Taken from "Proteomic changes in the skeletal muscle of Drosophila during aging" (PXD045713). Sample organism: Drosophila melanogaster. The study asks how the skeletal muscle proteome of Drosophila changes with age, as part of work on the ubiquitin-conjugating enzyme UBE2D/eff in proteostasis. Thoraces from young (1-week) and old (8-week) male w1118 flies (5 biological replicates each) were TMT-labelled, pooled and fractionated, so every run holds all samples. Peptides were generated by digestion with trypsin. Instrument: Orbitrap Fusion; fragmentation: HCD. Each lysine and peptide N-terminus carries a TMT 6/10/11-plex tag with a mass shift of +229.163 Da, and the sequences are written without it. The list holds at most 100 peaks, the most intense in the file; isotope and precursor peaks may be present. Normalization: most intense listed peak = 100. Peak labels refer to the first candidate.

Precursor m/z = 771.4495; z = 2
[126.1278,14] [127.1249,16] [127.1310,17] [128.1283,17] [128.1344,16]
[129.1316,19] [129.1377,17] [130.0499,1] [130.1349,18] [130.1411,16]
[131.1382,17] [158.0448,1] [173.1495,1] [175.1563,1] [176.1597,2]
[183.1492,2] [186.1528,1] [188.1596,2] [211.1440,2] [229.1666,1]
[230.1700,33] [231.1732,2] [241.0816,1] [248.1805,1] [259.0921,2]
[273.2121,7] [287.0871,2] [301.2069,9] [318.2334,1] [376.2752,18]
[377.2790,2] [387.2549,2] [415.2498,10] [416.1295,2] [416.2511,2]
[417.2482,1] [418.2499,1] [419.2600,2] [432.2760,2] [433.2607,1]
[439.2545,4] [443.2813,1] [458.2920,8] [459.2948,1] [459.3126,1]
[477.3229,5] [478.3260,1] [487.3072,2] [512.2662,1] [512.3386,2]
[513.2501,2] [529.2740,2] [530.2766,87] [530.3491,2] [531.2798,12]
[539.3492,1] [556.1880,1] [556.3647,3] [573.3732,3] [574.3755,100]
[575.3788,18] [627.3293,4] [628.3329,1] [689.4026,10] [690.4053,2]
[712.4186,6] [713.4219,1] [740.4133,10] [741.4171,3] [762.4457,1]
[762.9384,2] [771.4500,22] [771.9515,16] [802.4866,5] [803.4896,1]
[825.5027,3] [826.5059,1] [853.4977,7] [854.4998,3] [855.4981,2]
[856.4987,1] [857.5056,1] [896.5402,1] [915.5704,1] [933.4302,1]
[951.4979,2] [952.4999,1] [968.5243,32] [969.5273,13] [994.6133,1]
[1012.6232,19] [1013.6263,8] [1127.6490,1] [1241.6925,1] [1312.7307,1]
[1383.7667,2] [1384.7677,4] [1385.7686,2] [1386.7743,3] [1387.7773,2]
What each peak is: y1 +K = 376.2752, y2 +T = 477.3229, y3 +P = 574.3755, y4 +D = 689.4026, y5 +L = 802.4866, y6 +L = 915.5704, y6++ = 458.2920, y7 +P = 1012.6232, y8 +D = 1127.6490, y9 +N = 1241.6925, b1 +A = 301.2069, b2 +N = 415.2498, b3 +D = 530.2766, b4 +P = 627.3293, b5 +L = 740.4133, b6 +L = 853.4977, b7 +D = 968.5243, y2-H2O = 459.3126, y3-H2O = 556.3647, y7-H2O = 994.6133, b3-H2O = 512.2662, b3-NH3 = 513.2501, b7-NH3 = 951.4979, a1 = 273.2121, a2 = 387.2549, a5 = 712.4186, a6 = 825.5027, precursor-H2O++ = 762.4457, precursor-NH3++ = 762.9384, precursor++ = 771.4500, int(PL-CO) = 183.1492, int(PL) = 211.1440, int(DPLL) = 439.2545, intact tag = 230.1700, tag reporter = 126.1278, tag reporter = 127.1249, tag reporter = 127.1310, tag reporter = 128.1283, tag reporter = 128.1344, tag reporter = 129.1316, tag reporter = 129.1377, tag reporter = 130.1349, tag reporter = 130.1411, tag reporter = 131.1382, intact tag M+1 = 231.1732, y1 M+1 = 377.2790, b2 M+1 = 416.2511, y2 M+1 = 478.3260, b3 M+1 = 531.2798, y3 M+1 = 575.3788, b4 M+1 = 628.3329, y4 M+1 = 690.4053, a5 M+1 = 713.4219, b5 M+1 = 741.4171, precursor++ M+1 = 771.9515, y5 M+1 = 803.4896, a6 M+1 = 826.5059, b6 M+1 = 854.4998, b6 M+2 = 855.4981, b6 M+3 = 856.4987, b7-NH3 M+1 = 952.4999, b7 M+1 = 969.5273, y7 M+1 = 1013.6263
Candidates:
  ANDPLLDPTK (secure, 99%)
Modified residues: only the fixed ones; Chemical formula: C63[13C]8H118N14[15N]2O21; Precursor error: -1.4 ppm; Matched intensity: 92%; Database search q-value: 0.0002; Order not shown by the fragments: none